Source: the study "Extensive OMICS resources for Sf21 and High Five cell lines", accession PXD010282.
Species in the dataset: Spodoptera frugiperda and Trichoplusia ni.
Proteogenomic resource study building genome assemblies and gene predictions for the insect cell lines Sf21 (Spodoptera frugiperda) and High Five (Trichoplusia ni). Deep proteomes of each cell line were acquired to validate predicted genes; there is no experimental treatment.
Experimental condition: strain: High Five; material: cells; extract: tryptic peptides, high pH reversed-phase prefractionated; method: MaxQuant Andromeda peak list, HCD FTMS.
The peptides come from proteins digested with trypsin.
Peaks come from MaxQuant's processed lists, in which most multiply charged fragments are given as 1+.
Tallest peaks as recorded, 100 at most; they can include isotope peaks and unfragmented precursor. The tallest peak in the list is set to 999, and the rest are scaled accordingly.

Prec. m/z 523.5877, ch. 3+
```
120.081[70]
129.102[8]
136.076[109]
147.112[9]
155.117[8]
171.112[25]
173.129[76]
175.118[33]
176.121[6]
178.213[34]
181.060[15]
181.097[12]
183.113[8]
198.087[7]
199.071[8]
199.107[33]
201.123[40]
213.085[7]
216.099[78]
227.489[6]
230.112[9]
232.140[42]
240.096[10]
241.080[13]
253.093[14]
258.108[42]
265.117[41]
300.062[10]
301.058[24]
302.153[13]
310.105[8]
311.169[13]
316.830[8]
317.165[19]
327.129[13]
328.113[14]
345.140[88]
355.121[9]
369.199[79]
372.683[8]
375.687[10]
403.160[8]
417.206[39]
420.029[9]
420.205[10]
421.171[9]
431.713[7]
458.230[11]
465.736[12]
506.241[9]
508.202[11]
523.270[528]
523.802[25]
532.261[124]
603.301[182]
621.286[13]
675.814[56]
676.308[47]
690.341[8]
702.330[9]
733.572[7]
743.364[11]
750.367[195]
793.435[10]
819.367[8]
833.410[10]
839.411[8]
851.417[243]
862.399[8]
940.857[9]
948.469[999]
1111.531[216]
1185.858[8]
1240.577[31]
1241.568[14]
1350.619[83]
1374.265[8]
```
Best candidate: LSQEYPTFAYHGR
Match confidence: very high, 99%
Other possibilities: n/a
PTMs: none
Formula: C72H101N19O21
Calculated mass: 1567.7419 Da
Cleavages seen: 11 of 12
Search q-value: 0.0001
Protein match: Beta-1,4-mannosyltransferase (LOC113497859, A0A7E5VYN9)
Taxon: Trichoplusia ni
Neutral mass: 1567.741 Da
Residues the ladder does not order: L1-S2
Identified fragments: immonium F = 120.081, immonium Y = 136.076, int PT-CO = 171.112, a2 = 173.129, y1 = 175.118, y1 M+1 = 176.121, int PT-H2O = 181.097, b2-H2O = 183.113, int SQ-H2O = 198.087, int PT = 199.107, b2 = 201.123, int SQ = 216.099, int QE-CO = 230.112, y2 = 232.140, int QE-H2O = 240.096, int QE = 258.108, y5(2+) = 302.153, b3-H2O = 311.169, int SQE-H2O = 327.129, int SQE = 345.140, y3 = 369.199, y6(2+) = 375.687, int QEY-H2O = 403.160, y7-H2O(2+) = 417.206, int QEY = 421.171, b4 = 458.230, y8-H2O(2+) = 465.736, int SQEY = 508.202, y4 = 532.261, y5 = 603.301, b5 = 621.286, y11-H2O(2+) = 675.814, y6 = 750.367, y7-H2O = 833.410, y7 = 851.417, y8 = 948.469, y9 = 1111.531, y10 = 1240.577, y11-H2O = 1350.619